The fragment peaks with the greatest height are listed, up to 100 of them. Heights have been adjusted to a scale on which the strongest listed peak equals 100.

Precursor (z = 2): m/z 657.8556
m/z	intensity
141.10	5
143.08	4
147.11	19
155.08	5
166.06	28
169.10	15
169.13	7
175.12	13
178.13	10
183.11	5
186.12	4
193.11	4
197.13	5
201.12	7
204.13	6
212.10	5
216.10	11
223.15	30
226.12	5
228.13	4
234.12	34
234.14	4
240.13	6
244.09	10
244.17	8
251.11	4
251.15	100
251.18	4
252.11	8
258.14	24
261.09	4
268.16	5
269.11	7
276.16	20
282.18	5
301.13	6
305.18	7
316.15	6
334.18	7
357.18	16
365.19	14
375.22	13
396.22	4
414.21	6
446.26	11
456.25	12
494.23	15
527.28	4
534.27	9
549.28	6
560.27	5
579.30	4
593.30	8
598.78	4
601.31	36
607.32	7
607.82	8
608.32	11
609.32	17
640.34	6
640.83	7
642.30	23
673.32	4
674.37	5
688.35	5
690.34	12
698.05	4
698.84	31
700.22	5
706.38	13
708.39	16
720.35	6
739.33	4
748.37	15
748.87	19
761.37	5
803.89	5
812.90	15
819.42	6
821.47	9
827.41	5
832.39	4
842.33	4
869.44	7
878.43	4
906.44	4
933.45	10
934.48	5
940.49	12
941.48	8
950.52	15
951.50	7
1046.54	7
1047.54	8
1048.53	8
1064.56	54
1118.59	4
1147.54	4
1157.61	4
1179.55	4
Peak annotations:
y1 +K 147.11
y2 +E 276.16
y3 +V 375.22
y4 +A 446.26
y5 +Y 609.32
y6 +V 708.39
y7 +I 821.47
y8 +E 950.52
y9 +N 1064.56
y10++ +H 601.31
b2 +LH 251.15
b3 +N 365.19
b4 +E 494.23
b5 +I 607.32
b6 +V 706.38
b7 +Y 869.44
b8 +A 940.49
y2-H2O 258.14
y9-H2O 1046.54
y9-NH3 1047.54
a2 223.15
int. NE-CO 216.10
int. NE 244.09
int. HN 252.11
int. VYA 334.18
int. NEI 357.18
int. NEIV 456.25
Proposed sequence: LHNEIVYAVEK
ID confidence: confident
PTMs: none | Elemental formula: C60H95N15O18 | Theoretical neutral mass: 1313.6980 Da | Precursor mass error: -1.0 ppm | Matched intensity: 48% | Bond coverage: 10 of 10 | Protein match: E3 ubiquitin-protein ligase RNF213 (RNF213, Q63HN8) | Protein's organism: Homo sapiens | Residues whose order the peaks leave open: none

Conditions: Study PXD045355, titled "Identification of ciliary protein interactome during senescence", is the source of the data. The sample was obtained from Homo sapiens. The proteins had been digested by trypsin. Instrument | Q Exactive.